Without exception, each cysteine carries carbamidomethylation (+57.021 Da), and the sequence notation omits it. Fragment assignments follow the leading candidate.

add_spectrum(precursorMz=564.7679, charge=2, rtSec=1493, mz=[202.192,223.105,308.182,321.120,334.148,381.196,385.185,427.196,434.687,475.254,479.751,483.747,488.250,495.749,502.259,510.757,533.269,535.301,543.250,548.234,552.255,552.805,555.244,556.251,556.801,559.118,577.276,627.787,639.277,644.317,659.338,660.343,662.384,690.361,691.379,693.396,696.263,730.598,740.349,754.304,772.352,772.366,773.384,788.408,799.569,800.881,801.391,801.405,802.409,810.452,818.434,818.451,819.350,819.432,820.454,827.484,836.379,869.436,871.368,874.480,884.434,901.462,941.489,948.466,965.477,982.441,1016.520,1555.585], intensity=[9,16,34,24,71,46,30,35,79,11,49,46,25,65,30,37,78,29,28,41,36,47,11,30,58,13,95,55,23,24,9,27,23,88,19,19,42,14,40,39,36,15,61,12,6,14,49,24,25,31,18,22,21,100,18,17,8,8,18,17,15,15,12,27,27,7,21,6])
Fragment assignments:
ion	m/z
y_5	577.28
y_6 +I	690.36
y_7 +Q	818.43
y_8 +M[Oxidation]	965.48
b_4	552.26
b_5 +S	639.28
b_6 +D	754.30
y_7-NH3	801.41
y_8-CH4SO	901.46
b_4-CH4SO	488.25
b_7-CH4SO	819.35
precursor-NH3^2+	556.25
y_7-NH3 M+1	802.41
Possible identities:
* YM[Oxidation]QISDEVK | 0.98
Formula: C48H77N11O18S
Calculated monoisotopic mass: 1127.5169 Da
Error: +3.9 ppm
Share of listed intensity explained: 22%
Cleavages seen: 6 of 8
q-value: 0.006
Measured neutral mass: 1127.521 Da
Order not shown by the fragments: E7-K9

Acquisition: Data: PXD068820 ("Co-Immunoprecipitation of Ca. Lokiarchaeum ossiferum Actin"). The sample material stems from Candidatus Lokiarchaeum ossiferum. Conditions of this sample: material: formaldehyde-crosslinked cell lysate; treatment: anti-Lokiactin antibody pull-down; extract: immunoprecipitation, on-bead digest. The peptides come from proteins digested with trypsin. Run on timsTOF HT.